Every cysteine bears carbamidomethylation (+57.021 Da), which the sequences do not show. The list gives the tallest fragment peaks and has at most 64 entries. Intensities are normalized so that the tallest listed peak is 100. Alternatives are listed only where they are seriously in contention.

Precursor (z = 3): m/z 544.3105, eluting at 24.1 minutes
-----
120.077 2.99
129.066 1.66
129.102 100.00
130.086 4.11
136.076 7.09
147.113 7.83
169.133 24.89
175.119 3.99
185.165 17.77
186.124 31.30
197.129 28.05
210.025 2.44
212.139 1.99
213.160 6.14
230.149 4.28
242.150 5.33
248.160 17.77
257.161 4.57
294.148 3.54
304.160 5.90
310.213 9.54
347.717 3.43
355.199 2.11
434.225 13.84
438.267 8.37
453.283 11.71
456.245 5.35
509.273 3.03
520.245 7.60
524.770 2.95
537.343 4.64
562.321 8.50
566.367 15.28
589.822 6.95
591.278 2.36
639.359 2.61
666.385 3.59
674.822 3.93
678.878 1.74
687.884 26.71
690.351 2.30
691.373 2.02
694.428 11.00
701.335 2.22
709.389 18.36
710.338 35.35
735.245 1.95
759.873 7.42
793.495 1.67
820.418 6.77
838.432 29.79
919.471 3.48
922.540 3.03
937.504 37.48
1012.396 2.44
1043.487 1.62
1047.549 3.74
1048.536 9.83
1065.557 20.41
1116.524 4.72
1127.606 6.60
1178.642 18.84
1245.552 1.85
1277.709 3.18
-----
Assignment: AGKPVIQVEFKGETK
Assignment confidence: very strong, 99%
Modifications: none | Chemical formula: C74H123N19O22 | Calculated mass: 1629.9090 Da | Error: +0.4 ppm | Intensity explained: 81% | Bonds covered: 12 of 14 | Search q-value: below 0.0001 | Protein: Heat shock protein 70 (SMACR_08900, A0A8S8ZGZ7) | Protein positions: 96-110 | Protein's organism: Sordaria macrospora | Neutral mass: 1629.910 Da | Order not fixed by the main ion series: A1-G2, G12-E13
Matched peaks: 147.113 (y1); 248.160 (y2); 434.225 (y4); 562.321 (y5); 709.389 (y6); 355.199 (y6++); 838.432 (y7); 937.504 (y8); 1065.557 (y9); 1178.642 (y10); 589.822 (y10++); 1277.709 (y11); 639.359 (y11++); 687.884 (y12++); 129.066 (b2); 257.161 (b3); 453.283 (b5); 566.367 (b6); 694.428 (b7); 347.717 (b7++); 793.495 (b8); 922.540 (b9); 129.102 (y1-H2O); 130.086 (y1-NH3); 230.149 (y2-H2O); 691.373 (y6-H2O); 820.418 (y7-H2O); 1047.549 (y9-H2O); 1048.536 (y9-NH3); 524.770 (y9-NH3++); 678.878 (y12-H2O++); 120.077 (b3-H2O++); 169.133 (int PV-CO); 185.165 (int VI-CO); 186.124 (int GK); 197.129 (int PV); 213.160 (int VI); 242.150 (int IQ); 310.213 (int PVI); 537.343 (int PVIQV); 666.385 (int PVIQVE)

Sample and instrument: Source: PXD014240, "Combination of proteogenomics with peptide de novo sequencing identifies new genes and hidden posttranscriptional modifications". Taxon: Sordaria macrospora. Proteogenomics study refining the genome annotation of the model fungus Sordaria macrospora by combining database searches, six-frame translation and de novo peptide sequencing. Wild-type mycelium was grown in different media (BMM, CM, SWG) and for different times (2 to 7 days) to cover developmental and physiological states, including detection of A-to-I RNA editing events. The sample: strain: R19027 (wild type); genotype: wild type; genome: PRJNA391581; material: mycelium; time: 7 days; medium: BMM liquid medium; method: trypsin digestion, pH 8. The proteins were cleaved with trypsin.